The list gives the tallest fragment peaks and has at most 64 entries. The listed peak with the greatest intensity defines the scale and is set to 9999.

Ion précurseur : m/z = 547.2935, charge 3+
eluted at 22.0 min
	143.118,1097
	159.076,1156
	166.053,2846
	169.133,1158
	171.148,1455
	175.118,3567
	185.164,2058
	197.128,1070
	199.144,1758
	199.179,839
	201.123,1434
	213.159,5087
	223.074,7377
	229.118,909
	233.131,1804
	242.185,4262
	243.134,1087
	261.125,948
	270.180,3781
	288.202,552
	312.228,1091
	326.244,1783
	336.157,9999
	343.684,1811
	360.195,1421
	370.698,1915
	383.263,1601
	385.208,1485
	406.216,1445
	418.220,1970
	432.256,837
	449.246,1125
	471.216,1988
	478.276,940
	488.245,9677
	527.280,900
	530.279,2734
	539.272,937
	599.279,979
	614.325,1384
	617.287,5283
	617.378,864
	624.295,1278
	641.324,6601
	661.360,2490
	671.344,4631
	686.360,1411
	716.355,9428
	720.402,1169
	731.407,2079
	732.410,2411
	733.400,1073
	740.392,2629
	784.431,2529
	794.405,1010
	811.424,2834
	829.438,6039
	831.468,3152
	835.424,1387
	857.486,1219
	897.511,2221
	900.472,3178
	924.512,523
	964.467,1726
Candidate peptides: {"(+42.01)-KVGAENVAIVEPSER": 0.99}
Precursor mass error: +0.6 ppm
Share of listed intensity explained: 51%
From protein: Sulfide:quinone oxidoreductase, mitochondrial (SQOR, Q9Y6N5)
Location: 65-79
Organism: Homo sapiens
Neutral mass: 1638.859 Da
Annotated peaks:
	143.118,1097 = a1
	159.076,1156 = unknown
	166.053,2846 = unknown
	169.133,1158 = unknown
	171.148,1455 = unknown
	175.118,3567 = y1
	185.164,2058 = int. IV-CO
	197.128,1070 = unknown
	199.144,1758 = unknown
	199.179,839 = unknown
	201.123,1434 = int. VE-CO
	213.159,5087 = int. IV
	223.074,7377 = unknown
	229.118,909 = int. VE
	233.131,1804 = unknown
	242.185,4262 = a2
	243.134,1087 = unknown
	261.125,948 = unknown
	270.180,3781 = b2
	288.202,552 = unknown
	312.228,1091 = unknown
	326.244,1783 = unknown
	336.157,9999 = unknown
	343.684,1811 = unknown
	360.195,1421 = unknown
	370.698,1915 = b7^2
	383.263,1601 = int. VAIV
	385.208,1485 = unknown
	406.216,1445 = b8^2
	418.220,1970 = unknown
	432.256,837 = unknown
	449.246,1125 = unknown
	471.216,1988 = y4-NH3
	478.276,940 = unknown
	488.245,9677 = y4
	527.280,900 = b5
	530.279,2734 = unknown
	539.272,937 = unknown
	599.279,979 = y5-H2O
	614.325,1384 = unknown
	617.287,5283 = y5
	617.378,864 = unknown
	624.295,1278 = b6-NH3
	641.324,6601 = b6
	661.360,2490 = unknown
	671.344,4631 = unknown
	686.360,1411 = unknown
	716.355,9428 = y6
	720.402,1169 = unknown
	731.407,2079 = unknown
	732.410,2411 = unknown
	733.400,1073 = unknown
	740.392,2629 = b7
	784.431,2529 = unknown
	794.405,1010 = b8-NH3
	811.424,2834 = b8
	829.438,6039 = y7
	831.468,3152 = unknown
	835.424,1387 = unknown
	857.486,1219 = unknown
	897.511,2221 = unknown
	900.472,3178 = y8
	924.512,523 = b9
	964.467,1726 = unknown

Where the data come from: Organism: Homo sapiens. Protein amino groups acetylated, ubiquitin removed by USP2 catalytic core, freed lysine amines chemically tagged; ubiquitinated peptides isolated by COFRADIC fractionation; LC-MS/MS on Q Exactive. Sample conditions: run type: fraction series; strain: Jurkat; material: cell lysate; extract: ubiquitinated peptides (COFRADIC enrichment); method: Q Exactive. Peptides were produced with trypsin as the protease. The method of fragmentation was HCD.